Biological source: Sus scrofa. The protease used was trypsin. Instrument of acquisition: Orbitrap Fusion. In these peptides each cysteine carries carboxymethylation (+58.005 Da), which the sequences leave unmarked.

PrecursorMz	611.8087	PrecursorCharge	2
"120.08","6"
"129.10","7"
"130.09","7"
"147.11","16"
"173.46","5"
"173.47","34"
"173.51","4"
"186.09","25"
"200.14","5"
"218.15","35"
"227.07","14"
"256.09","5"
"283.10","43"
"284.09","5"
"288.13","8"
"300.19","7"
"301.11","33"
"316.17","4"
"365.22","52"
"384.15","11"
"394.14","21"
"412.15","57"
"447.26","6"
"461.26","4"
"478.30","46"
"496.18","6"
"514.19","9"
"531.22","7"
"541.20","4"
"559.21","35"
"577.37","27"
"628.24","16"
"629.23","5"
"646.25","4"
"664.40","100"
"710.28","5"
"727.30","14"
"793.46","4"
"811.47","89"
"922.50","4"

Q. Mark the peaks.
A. 120.08 = imm F, 129.10 = y1-H2O+, 130.09 = y1-NH3+, 147.11 = y1+, 186.09 = internal-GQ, 200.14 = y2-H2O+, 218.15 = y2+, 227.07 = b2+, 256.09 = a3+, 284.09 = b3+, 300.19 = internal-SVL, 301.11 = internal-DGQ, 365.22 = y3+, 384.15 = a4+, 394.14 = b4-H2O+, 412.15 = b4+, 447.26 = internal-FSVL, 461.26 = y8-H2O++, 478.30 = y4+, 531.22 = a5+, 541.20 = b5-H2O+, 559.21 = b5+, 577.37 = y5+, 628.24 = b6-H2O+, 646.25 = b6+, 664.40 = y6+, 727.30 = b7-H2O+, 793.46 = y7-H2O+, 811.47 = y7+, 922.50 = y8-NH3+

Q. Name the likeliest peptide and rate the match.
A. (pyro)-QDGQFSVLFAK
Probability: 99%

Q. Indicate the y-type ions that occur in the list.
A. y1, y2, y3, y4, y5, y6 and y7.

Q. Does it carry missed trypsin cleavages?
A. Missed sites: 0.